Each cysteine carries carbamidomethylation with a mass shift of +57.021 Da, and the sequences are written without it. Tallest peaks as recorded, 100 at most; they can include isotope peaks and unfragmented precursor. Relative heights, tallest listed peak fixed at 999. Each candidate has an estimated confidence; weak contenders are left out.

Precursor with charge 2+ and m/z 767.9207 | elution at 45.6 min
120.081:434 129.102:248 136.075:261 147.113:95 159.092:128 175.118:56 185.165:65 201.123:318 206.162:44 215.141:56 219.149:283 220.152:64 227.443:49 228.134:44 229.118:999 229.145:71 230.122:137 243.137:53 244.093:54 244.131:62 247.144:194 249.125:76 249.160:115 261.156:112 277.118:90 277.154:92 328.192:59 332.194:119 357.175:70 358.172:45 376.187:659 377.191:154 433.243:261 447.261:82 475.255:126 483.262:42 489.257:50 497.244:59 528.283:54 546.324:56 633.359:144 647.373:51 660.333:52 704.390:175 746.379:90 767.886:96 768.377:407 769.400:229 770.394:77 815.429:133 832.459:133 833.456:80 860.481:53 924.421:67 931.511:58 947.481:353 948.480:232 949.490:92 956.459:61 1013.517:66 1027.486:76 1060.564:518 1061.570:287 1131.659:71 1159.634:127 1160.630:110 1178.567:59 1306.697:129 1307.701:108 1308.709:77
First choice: VEFVLDQASITANK, 90%
Modifications: none
Elemental formula: C68H111N17O23
Calculated mass: 1533.8039 Da
Precursor error: +15.0 ppm
Matched intensity: 73%
Order not shown by the fragments: V1-E2
Ion assignments: [(120.081, "imm. F"), (129.102, "y1-H2O"), (147.113, "y1"), (201.123, "a2"), (215.141, "int IT"), (219.149, "int FV-CO"), (220.152, "int FV-CO isotope"), (229.118, "b2"), (230.122, "b2 isotope"), (244.093, "int DQ"), (244.131, "y2-NH3"), (247.144, "int FV"), (249.125, "int EF-CO"), (261.156, "y2"), (277.118, "int EF"), (332.194, "y3"), (357.175, "int LDQ"), (358.172, "b3-H2O"), (376.187, "b3"), (377.191, "b3 isotope"), (433.243, "y4"), (447.261, "a4"), (475.255, "b4"), (546.324, "y5"), (633.359, "y6"), (704.390, "y7"), (815.429, "y8-NH3"), (832.459, "y8"), (833.456, "y8 isotope"), (947.481, "y9"), (948.480, "y9 isotope"), (949.490, "y9 2nd isotope"), (1060.564, "y10"), (1061.570, "y10 isotope"), (1159.634, "y11"), (1160.630, "y11 isotope"), (1306.697, "y12"), (1307.701, "y12 isotope"), (1308.709, "y12 2nd isotope")]

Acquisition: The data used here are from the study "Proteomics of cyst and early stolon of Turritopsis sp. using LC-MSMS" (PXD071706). Digest: trypsin. These are HCD spectra acquired on LTQ Orbitrap.